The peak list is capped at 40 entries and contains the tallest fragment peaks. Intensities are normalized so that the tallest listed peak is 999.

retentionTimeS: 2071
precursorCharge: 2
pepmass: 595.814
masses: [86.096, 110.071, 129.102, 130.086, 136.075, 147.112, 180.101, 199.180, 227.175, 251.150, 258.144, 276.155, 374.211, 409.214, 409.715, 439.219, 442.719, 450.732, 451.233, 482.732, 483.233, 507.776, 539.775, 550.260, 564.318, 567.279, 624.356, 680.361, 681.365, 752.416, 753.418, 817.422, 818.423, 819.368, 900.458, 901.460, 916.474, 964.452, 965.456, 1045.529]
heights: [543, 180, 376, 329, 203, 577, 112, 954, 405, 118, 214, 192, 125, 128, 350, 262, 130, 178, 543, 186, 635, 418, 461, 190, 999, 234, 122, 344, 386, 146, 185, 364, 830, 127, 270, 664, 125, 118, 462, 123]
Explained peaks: 147.11 [y1 +K] | 276.16 [y2 +E] | 439.22 [y3 +Y] | 567.28 [y4 +Q] | 680.36 [y5 +L] | 817.42 [y6 +H] | 409.21 [y6(2+)] | 964.45 [y7 +M(ox)] | 482.73 [y7(2+)] | 227.18 [b2 +LL] | 374.21 [b3 +M(ox)] | 624.36 [b5 +HL] | 752.42 [b6 +Q] | 129.10 [y1-H2O] | 130.09 [y1-NH3] | 258.14 [y2-H2O] | 900.46 [y7-CH4SO] | 450.73 [y7-CH4SO(2+)] | 199.18 [a2] | 251.15 [internal HL] | 86.10 [immonium L/I] | 110.07 [immonium H] | 136.08 [immonium Y]
Sequences that fit:
#1 LLM(ox)HLQYEK (confident, 99%)
Formula: C54H87N13O15S
Monoisotopic mass: 1189.6165 Da
Share of listed intensity explained: 49%
Backbone bonds with an ion: 7 of 8
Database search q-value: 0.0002
Order not shown by the fragments: none

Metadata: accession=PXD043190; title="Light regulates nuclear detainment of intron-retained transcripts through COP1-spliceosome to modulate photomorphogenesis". The sample analysed here came from Arabidopsis thaliana. Conditions of this sample: genotype: DCS3 overexpression (HA tag); treatment: immunoprecipitation bait DCS3 (HA tag). Proteolysis was carried out with trypsin. Recorded with HCD fragmentation (instrument: Orbitrap Fusion).